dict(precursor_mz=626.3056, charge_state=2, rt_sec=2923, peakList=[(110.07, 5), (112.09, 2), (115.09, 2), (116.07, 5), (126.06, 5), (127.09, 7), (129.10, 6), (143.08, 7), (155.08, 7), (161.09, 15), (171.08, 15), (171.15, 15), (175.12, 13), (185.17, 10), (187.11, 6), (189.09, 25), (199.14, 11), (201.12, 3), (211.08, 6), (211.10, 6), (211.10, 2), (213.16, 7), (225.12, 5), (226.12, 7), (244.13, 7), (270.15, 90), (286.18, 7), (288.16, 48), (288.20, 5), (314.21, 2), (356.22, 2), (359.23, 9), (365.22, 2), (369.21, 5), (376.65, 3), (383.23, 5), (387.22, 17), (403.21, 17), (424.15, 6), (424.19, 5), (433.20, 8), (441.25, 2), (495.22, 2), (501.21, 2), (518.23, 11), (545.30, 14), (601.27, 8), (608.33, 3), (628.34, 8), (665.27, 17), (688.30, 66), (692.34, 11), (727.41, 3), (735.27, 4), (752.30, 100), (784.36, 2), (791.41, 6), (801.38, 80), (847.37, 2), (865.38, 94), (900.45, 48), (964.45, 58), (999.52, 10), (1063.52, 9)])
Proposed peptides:
1. TSVVLSM(ox)DNNR (0.99)
Modifications: oxidation on M7 | Theoretical neutral mass: 1250.5925 Da | Precursor error: +3.3 ppm | Matched intensity: 85% | Cleavages seen: 8 of 10 | Residues whose order the peaks leave open: T1-S2
Ions assigned: 752.30: y6+, 865.38: y7+, 270.15: b3-H2O+, 801.38: y7-CH4SO+, 688.30: y6-CH4SO+, 964.45: y8+, 900.45: y8-CH4SO+, 288.16: b3+, 189.09: b2+, 665.27: y5+, 387.22: b4+, 403.21: y3+, 171.08: b2-H2O+, 171.15: internal VV-CO, 161.09: a2+, 175.12: y1+, 518.23: y4+, 199.14: internal VV, 185.17: internal VL-CO, 999.52: y9-CH4SO+, 359.23: a4+, 1063.52: y9+, 601.27: y5-CH4SO+, 433.20: y7++, 286.18: internal SVV, 213.16: internal VL, 187.11: internal SV, 424.19: y7-H2O++, 369.21: b4-H2O+, 735.27: y6-NH3+, 201.12: internal LS, 376.65: y6++, 847.37: y7-H2O+, 112.09: imm R-NH3, 501.21: y4-NH3+

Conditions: This one is from Homo sapiens. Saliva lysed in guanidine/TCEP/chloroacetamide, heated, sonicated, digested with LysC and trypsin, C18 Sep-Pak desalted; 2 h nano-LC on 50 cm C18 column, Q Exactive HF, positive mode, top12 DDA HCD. Recorded for this sample: material: stimulated saliva; extract: LysC and trypsin digest; method: nano-LC C18 reversed phase, Q Exactive HF, top12 DDA HCD. These are HCD spectra.